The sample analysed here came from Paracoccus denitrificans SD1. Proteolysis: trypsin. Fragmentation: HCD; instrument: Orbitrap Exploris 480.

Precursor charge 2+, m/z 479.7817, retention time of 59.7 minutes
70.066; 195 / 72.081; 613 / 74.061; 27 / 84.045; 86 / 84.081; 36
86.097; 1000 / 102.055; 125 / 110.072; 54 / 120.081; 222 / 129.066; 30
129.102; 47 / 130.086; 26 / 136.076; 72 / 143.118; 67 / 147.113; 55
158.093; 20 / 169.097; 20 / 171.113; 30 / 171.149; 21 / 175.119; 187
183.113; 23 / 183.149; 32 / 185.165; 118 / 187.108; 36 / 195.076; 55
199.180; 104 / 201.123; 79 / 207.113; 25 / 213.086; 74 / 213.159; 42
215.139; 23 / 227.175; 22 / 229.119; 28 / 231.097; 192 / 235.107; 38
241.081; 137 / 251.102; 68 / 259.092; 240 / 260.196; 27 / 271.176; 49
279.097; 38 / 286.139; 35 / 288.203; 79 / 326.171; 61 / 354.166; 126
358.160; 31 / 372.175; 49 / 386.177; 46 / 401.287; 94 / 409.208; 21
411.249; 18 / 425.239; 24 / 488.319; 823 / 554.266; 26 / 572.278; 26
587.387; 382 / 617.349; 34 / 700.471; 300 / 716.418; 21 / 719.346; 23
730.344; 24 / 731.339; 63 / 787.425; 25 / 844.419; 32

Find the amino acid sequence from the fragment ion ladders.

Precursor m/z = 479.7817, charge = 2+, neutral mass = 957.549 Da.

y ions read from the C-terminal end; the starting point is water plus a proton (19.018):
y1 175.119: +156.101 = R
y2 288.203: +113.084 = L/I
y3 401.287: +113.084 = L/I
y4 488.319: +87.032 = S
y5 587.387: +99.068 = V
y6 700.471: +113.084 = L/I
MH+ - last y ion: 258.09 = a gap consistent with E + E

b ladder as read from the N-terminus, with a proton (1.007) as the base:
b2 259.092: +258.085 = a gap consistent with E + E
b3 372.175: +113.083 = L/I

Partial sequence: [258.085]LVSLLR. L stands for leucine or isoleucine, which have the same mass.

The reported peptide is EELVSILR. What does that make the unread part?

258.085: EE, 258.085 by calculation
Peptide mass: 957.549 Da (calculated).

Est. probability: 99%
Matched peaks:
72.081: imm(V)
84.045: imm(E-H2O)
86.097: imm(L/I)
102.055: a1
158.093: y1-NH3
169.097: internal VS-H2O
175.119: y1
183.113: internal SI-H2O
185.165: internal LV-CO
187.108: internal VS
199.180: internal IL-CO
201.123: internal SI
213.159: internal LV
227.175: internal IL
231.097: a2
241.081: b2-H2O
259.092: b2
271.176: y2-NH3
288.203: y2
354.166: b3-H2O
372.175: b3
401.287: y3
488.319: y4
587.387: y5
700.471: y6
Probable co-eluting peptide: RGGDVSFVVEELK, charge 3, m/z 478.92; its peaks: y1 147.113, y2 260.196, b4 386.177, b6 572.278, y5 617.349, y6 716.418, b7 719.346